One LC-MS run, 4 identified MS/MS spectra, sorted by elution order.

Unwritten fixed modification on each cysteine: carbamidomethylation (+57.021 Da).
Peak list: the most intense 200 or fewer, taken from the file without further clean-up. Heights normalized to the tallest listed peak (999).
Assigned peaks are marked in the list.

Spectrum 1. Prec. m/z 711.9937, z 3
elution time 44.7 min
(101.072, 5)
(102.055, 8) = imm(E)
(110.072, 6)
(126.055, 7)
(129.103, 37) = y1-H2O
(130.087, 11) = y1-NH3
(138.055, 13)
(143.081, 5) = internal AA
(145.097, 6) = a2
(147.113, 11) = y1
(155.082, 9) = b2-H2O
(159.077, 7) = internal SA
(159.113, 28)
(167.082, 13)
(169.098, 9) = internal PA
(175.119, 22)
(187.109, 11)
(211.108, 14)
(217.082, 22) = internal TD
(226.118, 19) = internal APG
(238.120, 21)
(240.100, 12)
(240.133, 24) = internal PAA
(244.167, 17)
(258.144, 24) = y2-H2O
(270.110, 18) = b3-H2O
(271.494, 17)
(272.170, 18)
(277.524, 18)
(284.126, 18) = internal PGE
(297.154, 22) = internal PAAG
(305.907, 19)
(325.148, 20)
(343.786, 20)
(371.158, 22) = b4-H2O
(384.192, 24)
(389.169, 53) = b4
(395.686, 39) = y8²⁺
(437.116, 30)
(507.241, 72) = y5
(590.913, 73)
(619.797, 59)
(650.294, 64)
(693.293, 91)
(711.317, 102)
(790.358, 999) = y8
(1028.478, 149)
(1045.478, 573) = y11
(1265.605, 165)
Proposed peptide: ATDTPAAGSASASPSAPGESGSEK selected as M+1
Confidence in the match: very likely
Could also be: none found

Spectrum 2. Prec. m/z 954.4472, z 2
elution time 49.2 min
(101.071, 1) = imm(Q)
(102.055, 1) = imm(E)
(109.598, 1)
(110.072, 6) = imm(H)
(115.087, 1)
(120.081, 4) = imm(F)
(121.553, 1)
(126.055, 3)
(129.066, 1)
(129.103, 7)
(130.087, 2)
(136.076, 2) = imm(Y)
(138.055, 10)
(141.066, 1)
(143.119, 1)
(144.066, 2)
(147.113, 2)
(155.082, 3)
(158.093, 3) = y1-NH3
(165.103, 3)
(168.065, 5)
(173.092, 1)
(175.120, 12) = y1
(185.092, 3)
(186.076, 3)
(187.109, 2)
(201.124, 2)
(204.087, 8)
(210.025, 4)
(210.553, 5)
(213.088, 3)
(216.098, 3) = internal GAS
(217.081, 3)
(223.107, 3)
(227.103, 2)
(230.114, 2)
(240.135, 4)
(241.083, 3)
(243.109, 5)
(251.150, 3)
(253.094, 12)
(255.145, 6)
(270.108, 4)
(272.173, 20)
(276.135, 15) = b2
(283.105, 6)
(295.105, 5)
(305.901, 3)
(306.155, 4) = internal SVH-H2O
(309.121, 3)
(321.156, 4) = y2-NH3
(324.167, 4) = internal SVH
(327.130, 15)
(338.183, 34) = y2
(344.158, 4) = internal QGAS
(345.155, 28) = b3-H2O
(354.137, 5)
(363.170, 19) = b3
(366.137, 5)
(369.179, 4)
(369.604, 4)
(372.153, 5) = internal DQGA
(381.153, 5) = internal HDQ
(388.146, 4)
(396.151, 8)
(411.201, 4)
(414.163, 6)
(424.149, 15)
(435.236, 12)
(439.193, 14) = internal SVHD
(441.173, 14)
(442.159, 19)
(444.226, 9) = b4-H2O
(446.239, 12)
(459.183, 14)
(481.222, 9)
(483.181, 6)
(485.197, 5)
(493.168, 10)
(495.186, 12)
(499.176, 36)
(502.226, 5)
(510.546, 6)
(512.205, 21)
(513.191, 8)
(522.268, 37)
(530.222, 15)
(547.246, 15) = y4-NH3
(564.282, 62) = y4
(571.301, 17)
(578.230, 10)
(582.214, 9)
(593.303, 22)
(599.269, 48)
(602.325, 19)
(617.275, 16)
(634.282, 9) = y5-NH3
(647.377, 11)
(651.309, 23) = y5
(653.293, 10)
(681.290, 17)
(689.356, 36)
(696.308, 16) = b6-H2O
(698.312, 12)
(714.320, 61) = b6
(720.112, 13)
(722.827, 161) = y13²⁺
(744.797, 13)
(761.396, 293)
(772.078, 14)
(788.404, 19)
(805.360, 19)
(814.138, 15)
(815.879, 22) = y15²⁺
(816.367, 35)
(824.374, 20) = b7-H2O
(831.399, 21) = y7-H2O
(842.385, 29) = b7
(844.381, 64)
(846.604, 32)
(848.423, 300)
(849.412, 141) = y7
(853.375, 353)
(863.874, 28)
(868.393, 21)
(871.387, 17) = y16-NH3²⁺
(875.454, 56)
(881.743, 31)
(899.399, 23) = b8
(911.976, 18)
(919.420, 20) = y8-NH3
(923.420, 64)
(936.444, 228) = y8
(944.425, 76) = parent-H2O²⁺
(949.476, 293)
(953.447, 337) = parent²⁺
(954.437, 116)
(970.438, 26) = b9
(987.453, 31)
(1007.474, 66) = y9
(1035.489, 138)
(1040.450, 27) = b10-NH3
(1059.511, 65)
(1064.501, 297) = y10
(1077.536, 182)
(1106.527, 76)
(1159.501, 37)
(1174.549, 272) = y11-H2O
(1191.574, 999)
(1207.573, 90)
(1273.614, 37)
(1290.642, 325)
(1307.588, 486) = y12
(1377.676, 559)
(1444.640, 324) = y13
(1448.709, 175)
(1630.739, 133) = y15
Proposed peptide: FQSVHDQGASPTSPEYR selected as M+2
Confidence in the match: near certain
Could also be: none found

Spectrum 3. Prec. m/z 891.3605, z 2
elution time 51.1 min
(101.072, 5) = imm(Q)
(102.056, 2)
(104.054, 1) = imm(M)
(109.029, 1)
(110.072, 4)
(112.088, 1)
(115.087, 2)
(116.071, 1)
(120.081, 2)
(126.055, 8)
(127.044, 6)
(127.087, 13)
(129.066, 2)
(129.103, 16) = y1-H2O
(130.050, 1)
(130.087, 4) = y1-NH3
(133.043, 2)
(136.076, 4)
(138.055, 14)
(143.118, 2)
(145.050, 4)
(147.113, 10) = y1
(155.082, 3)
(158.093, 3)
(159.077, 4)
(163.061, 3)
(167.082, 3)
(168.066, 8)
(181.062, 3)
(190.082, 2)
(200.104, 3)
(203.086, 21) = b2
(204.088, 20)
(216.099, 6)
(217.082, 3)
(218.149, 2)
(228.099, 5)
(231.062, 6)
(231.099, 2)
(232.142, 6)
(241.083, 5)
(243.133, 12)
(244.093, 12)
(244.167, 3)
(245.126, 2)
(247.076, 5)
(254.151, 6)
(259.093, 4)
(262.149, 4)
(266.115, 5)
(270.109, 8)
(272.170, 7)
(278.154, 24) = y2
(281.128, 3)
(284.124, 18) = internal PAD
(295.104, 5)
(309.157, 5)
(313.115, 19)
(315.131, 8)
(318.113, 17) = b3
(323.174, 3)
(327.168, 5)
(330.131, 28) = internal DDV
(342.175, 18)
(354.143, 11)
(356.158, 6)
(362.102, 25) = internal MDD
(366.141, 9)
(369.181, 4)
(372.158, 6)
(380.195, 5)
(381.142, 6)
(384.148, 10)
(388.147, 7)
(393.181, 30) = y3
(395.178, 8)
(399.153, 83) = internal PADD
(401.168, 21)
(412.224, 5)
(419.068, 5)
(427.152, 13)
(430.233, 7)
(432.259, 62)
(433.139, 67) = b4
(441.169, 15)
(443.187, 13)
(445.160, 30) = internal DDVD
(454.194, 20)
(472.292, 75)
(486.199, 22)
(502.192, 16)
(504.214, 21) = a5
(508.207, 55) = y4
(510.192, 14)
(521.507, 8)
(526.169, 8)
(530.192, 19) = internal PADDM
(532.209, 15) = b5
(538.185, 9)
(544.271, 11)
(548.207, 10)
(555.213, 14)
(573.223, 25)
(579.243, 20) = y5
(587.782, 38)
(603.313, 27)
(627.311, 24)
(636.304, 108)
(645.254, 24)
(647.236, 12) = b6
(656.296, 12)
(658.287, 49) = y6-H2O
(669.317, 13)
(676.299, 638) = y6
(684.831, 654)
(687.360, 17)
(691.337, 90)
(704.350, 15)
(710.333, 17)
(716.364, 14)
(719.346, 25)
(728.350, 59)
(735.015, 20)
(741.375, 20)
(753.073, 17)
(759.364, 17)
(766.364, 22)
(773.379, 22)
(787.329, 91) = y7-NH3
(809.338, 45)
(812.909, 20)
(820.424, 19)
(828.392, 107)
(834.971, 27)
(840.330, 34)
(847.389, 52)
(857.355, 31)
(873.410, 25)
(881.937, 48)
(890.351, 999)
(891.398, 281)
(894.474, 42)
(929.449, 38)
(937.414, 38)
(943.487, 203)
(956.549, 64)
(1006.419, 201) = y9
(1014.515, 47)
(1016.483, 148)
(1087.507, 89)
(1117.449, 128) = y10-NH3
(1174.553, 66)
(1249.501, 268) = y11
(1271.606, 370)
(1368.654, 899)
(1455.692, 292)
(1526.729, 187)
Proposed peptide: AMDDVDQDSQPADDMK selected as M+1
Confidence in the match: near certain
Could also be: none found

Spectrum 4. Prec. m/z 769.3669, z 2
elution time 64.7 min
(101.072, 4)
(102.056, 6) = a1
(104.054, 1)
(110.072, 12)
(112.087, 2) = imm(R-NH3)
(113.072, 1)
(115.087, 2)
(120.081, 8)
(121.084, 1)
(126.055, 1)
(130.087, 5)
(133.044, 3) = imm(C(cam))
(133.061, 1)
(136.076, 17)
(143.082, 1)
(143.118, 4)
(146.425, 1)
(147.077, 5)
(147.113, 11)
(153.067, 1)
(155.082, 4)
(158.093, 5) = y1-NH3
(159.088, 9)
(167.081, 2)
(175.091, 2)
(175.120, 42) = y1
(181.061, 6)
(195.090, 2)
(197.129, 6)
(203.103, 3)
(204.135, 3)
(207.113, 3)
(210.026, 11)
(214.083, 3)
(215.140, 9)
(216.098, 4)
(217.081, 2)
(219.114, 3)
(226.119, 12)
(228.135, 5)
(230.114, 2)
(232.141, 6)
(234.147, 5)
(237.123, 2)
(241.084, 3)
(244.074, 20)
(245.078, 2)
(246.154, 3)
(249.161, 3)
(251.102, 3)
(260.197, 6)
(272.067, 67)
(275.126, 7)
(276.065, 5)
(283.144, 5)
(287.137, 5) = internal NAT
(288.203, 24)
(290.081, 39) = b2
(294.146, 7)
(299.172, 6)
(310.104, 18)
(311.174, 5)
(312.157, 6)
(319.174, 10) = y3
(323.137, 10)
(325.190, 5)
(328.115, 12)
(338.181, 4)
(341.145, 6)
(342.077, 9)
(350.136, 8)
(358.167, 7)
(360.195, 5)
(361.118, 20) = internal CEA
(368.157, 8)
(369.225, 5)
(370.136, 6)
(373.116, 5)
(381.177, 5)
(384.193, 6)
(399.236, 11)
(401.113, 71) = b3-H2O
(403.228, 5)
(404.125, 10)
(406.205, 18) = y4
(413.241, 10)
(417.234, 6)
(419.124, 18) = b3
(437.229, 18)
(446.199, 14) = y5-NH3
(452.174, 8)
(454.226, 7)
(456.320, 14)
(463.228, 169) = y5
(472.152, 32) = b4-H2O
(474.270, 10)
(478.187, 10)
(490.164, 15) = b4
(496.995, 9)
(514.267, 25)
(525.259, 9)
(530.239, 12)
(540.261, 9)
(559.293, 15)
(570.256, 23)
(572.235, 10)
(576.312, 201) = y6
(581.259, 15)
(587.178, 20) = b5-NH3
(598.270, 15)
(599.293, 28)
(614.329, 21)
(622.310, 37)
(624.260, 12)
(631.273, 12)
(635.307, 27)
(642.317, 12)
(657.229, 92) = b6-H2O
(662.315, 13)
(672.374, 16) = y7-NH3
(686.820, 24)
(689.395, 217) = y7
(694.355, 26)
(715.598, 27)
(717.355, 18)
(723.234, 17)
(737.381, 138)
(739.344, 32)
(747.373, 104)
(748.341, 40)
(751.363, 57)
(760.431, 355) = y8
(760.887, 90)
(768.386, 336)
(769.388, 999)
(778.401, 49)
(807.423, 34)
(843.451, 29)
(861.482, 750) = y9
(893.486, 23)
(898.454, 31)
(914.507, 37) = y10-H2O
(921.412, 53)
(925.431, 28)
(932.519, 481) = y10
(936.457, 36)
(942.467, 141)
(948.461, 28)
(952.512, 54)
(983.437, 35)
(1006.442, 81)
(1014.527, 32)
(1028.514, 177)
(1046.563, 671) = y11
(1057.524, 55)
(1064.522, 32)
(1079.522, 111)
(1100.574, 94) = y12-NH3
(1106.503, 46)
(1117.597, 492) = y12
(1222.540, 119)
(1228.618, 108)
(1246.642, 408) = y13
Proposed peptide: ECEANATALLGSGSR selected as M+2
Confidence in the match: near certain
Could also be: none found

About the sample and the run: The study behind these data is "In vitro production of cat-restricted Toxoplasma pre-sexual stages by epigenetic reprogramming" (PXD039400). Species in the dataset: Homo sapiens and Toxoplasma gondii RH. The sample: strain: RH AP2XII-1 mAID / AP2XI-2 mAID; material: infected human foreskin fibroblast cells; genotype: AP2XII-1 and AP2XI-2 conditional double knockdown (auxin-inducible degron); treatment: indole-3-acetic acid (AP2 depletion); time: 48 h; medium: DMEM with 10% fetal bovine serum. The sample was digested using trypsin. The data come from Q Exactive HF.